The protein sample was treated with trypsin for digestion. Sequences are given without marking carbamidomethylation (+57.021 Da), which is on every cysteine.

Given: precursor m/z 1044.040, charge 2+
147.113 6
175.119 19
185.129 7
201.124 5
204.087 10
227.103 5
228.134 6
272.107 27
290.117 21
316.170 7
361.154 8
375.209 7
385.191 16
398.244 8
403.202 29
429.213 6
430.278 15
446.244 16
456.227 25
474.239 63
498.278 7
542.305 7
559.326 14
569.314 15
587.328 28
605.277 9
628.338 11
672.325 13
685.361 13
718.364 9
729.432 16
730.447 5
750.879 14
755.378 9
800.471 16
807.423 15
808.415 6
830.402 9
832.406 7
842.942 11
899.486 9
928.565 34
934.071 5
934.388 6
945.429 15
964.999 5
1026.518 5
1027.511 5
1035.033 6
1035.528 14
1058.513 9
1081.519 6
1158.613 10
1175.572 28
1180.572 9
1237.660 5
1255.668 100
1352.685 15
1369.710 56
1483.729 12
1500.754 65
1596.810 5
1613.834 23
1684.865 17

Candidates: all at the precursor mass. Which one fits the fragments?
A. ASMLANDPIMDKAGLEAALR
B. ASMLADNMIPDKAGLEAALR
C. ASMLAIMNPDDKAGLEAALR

C: ASMLAIMNPDDKAGLEAALR. Matched b and y ions: 15 for A, 15 for B and 25 for C.

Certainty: 90%
Fragment ions:
1255.668 → y12
1500.754 → y14
474.239 → b5
1369.710 → y13
928.565 → y9
403.202 → b4
587.328 → b6
272.107 → b3-H2O
456.227 → b5-H2O
1613.834 → y15
290.117 → b3
175.119 → y1
1684.865 → y16
800.471 → y8
446.244 → a5
385.191 → b4-H2O
729.432 → y7
807.423 → y15^2
569.314 → b6-H2O
1352.685 → y13-NH3
430.278 → y4
750.879 → y14^2
559.326 → y5
1035.528 → p-NH3^2
685.361 → y13^2
1483.729 → y14-NH3
628.338 → y12^2
842.942 → y16^2
1158.613 → y11
718.364 → b7
899.486 → y17^2
375.209 → a4
316.170 → internal MLA
832.406 → b8
185.129 → internal LA
1035.033 → p-H2O^2
1596.810 → y15-NH3
1237.660 → y12-H2O
964.999 → y18^2